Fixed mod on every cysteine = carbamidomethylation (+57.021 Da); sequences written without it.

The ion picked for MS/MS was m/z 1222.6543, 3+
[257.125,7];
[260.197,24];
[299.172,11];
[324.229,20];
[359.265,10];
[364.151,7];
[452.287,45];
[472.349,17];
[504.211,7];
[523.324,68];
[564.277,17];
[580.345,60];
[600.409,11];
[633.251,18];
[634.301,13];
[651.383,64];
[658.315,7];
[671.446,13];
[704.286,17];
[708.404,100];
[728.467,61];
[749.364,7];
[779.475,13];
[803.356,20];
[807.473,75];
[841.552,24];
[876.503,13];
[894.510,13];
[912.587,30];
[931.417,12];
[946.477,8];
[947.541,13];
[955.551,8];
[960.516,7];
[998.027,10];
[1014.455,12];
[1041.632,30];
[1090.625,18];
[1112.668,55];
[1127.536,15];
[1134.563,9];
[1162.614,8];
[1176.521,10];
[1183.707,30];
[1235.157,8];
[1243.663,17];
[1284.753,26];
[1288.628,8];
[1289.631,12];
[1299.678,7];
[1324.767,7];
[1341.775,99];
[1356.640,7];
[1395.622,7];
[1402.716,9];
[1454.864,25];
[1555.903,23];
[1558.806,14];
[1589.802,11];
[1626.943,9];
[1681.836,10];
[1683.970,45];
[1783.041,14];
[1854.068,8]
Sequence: [Delta:H(2)C(2)]-VVVQAGAGVSASQPDGAYEAVGATIGTAAEALGAQLVLK [highly likely, 90%]
PTMs: an acetaldehyde adduct on the N-terminus; Precursor error: +2.7 ppm; Intensity explained: 78%; From protein: NAD(P) transhydrogenase subunit alpha part 1 (pntAa3, Q0K718); Order not fixed by the main ion series: V1-V3, A11-Q13, P14-E19, L38-K39
Fragment assignments: 257.125: internal QAG | 260.197: y2 | 299.172: internal VQA | 324.229: b3 | 359.265: y3 | 364.151: internal AYE | 452.287: b4 | 472.349: y4 | 504.211: internal PDGAY | 523.324: b5 | 580.345: b6 | 600.409: y5 | 633.251: internal PDGAYE | 651.383: b7 | 671.446: y6 | 708.404: b8 | 728.467: y7 | 779.475: a9 | 807.473: b9 | 841.552: y8 | 894.510: b10 | 912.587: y9 | 1041.632: y10 | 1112.668: y11 | 1162.614: b13-H2O | 1183.707: y12 | 1235.157: y26-NH3++ | 1243.663: y26++ | 1284.753: y13 | 1341.775: y14 | 1454.864: y15 | 1555.903: y16 | 1626.943: y17 | 1683.970: y18 | 1783.041: y19 | 1854.068: y20

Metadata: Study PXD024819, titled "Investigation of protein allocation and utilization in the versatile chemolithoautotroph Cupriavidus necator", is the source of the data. The sample material stems from Cupriavidus necator H16. Sample details: strain: H16 (DSM 428); genome: GCA_000009285.2; material: whole cells; setting: chemostat steady state; medium: minimal medium, ammonium limitation (fructose carbon source); dilution rate: 0.25 per hour. The sample was digested using trypsin. Peptides were fragmented with HCD and the spectra were recorded on Q Exactive HF.